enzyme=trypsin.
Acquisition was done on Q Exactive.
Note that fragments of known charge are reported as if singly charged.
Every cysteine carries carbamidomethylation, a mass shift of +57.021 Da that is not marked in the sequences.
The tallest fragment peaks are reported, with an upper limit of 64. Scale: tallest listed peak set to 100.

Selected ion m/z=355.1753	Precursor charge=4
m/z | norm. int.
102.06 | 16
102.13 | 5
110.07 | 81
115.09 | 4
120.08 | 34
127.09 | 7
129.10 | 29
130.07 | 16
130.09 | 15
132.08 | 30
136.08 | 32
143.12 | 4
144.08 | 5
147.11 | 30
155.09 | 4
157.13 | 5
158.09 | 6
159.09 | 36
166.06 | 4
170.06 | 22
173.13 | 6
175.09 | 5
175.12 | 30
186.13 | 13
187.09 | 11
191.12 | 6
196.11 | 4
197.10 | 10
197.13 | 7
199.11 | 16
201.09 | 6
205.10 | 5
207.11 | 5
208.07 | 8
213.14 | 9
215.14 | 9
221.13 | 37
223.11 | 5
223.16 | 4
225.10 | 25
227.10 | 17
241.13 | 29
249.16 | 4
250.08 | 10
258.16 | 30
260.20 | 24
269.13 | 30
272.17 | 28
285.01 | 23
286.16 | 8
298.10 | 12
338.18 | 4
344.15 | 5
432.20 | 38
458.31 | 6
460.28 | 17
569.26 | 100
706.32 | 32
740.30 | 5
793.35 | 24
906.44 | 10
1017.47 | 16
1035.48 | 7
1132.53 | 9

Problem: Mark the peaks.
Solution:
* 175.12 = y1
* 272.17 = y2
* 432.20 = y3
* 569.26 = y4
* 706.32 = y5
* 793.35 = y6
* 906.44 = y7
* 1035.48 = y8
* 1132.53 = y9
* 286.16 = b2
* 158.09 = y1-NH3
* 1017.47 = y8-H2O
* 258.16 = a2
* 197.10 = int(SH-CO)
* 197.13 = int(VP)
* 199.11 = int(PE-CO)
* 225.10 = int(SH)
* 227.10 = int(PE)
* 298.10 = int(HC)
* 338.18 = int(ISH)
* 102.06 = imm. E
* 110.07 = imm. H
* 159.09 = imm. W

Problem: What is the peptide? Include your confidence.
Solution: WVPEISHHCPR (99%)